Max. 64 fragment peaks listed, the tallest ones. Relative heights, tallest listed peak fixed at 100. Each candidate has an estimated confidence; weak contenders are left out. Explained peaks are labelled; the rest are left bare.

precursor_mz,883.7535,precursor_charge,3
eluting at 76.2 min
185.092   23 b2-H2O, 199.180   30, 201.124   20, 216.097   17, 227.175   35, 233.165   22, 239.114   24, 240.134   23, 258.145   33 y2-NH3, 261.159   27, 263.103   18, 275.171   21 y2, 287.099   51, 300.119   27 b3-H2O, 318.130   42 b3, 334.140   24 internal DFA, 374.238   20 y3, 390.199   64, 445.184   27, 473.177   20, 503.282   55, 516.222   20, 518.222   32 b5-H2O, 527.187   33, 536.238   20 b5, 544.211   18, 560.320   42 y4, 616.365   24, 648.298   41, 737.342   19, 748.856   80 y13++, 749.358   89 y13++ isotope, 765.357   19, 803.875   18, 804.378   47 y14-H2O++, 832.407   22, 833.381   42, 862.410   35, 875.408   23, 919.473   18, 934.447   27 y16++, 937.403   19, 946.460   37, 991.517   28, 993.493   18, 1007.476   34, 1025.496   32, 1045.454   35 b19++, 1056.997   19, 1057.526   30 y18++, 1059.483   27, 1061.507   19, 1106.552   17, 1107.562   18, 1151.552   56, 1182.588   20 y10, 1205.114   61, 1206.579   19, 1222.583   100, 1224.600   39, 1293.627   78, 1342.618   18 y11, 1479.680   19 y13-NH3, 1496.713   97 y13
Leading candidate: TTDFAVFLEQ[+0.9840]PGC[+57.0215]SQGNHVWVQK (45%) / TTDFAVFLEQPGC[+57.0215]SQGNHVWVQK picked at isotope +1 (30%)
Either deamidation, or the instrument picked a heavier isotope.

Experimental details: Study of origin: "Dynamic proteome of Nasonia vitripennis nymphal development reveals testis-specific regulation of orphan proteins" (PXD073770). This one is from Nasonia vitripennis. Protease used: trypsin. The measurements were made on Q Exactive HF.